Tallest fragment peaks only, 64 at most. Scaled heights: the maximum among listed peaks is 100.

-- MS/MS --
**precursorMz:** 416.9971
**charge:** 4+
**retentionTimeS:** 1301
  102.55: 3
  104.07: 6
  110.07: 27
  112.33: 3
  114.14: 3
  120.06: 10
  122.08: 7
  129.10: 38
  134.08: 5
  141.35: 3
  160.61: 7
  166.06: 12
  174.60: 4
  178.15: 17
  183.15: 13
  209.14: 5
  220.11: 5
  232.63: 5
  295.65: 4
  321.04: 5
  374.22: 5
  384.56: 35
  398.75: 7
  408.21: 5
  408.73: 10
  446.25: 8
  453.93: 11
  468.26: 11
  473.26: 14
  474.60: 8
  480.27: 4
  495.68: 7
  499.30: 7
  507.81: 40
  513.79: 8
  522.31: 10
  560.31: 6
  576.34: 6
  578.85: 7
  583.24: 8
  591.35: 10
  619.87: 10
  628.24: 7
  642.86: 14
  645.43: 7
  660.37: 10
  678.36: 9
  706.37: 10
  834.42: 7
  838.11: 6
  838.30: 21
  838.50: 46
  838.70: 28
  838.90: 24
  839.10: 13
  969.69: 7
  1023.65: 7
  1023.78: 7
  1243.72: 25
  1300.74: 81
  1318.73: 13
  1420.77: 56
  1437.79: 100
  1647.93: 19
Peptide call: KVHGSLARAGKVRGQT
Assignment confidence: very high, 99%
Explained intensity: 37%
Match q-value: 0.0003
Observed mass: 1663.959 Da
Residues whose order the peaks leave open: K1-V2, A7-R8, A9-K11, V12-Q15
Fragment annotation: 1437.79 [y14] | 1300.74 [y13] | 1420.77 [y14-NH3] | 110.07 [H immonium] | 1243.72 [y12] | 522.31 [y10 2+] | 120.06 [y1] | 408.73 [y8 2+] | 513.79 [y10-NH3 2+] | 578.85 [y11 2+] | 560.31 [y5] | 174.60 [b3-NH3 2+]

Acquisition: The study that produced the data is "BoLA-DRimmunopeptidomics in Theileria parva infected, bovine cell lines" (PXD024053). The sample comes from Bos taurus. Enzyme: none (no digestion step).